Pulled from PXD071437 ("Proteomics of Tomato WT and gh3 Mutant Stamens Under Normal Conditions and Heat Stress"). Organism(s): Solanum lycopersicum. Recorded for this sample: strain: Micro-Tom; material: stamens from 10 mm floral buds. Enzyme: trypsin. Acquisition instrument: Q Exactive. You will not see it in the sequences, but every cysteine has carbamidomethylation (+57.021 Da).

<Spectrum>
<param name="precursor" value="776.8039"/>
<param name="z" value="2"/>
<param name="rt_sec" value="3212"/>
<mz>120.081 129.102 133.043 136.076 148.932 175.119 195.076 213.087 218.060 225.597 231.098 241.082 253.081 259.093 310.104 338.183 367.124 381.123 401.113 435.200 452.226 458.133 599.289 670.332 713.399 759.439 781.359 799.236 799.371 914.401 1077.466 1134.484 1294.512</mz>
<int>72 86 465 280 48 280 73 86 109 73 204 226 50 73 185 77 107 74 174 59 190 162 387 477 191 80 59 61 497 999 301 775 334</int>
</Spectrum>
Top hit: EECGYDEAFNYR
Probability: 0.99
Other candidates: none
PTMs: only the fixed ones
Precursor mass error: -0.2 ppm
Matched intensity: 86%
Cleavages seen: 10 of 11
Neutral mass: 1551.593 Da
Peak identities: 120.081 (F immonium) | 133.043 (C(cam) immonium) | 136.076 (Y immonium) | 175.119 (y1) | 218.060 (int CG) | 231.098 (a2) | 241.082 (b2-H2O) | 259.093 (b2) | 338.183 (y2) | 381.123 (int CGY) | 401.113 (b3-H2O) | 435.200 (y3-NH3) | 452.226 (y3) | 458.133 (b4-H2O) | 599.289 (y4) | 670.332 (y5) | 781.359 (y6-H2O) | 799.371 (y6) | 914.401 (y7) | 1077.466 (y8) | 1134.484 (y9) | 1294.512 (y10)